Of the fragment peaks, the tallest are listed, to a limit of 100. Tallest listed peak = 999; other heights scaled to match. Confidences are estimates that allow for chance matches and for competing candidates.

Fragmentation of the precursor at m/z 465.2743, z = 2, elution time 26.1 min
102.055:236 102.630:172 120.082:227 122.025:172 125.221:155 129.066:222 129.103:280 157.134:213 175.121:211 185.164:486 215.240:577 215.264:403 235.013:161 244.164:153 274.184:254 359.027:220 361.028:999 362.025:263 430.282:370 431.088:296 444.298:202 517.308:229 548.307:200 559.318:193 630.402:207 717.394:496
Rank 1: VLASDGLVR
Confidence in the match: 99%
Precursor mass error: -0.1 ppm; Protein match: Acetylornithine aminotransferase (argD, P9WPZ7); Measured neutral mass: 928.534 Da; Order not fixed by the main ion series: V1-L2, A3-S4, G6-L7
Assignments:
* 175.121 = y1
* 185.164 = a2
* 274.184 = y2
* 444.298 = y4
* 559.318 = y5
* 717.394 = y7

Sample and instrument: This sample is of Mycobacterium tuberculosis origin. Conditions of this sample: material: cells; medium: Middlebrook 7H9 with OADC; extract: whole-cell lysate, in-gel trypsin digest. Digestion was done with trypsin. Spectrometer: Q Exactive.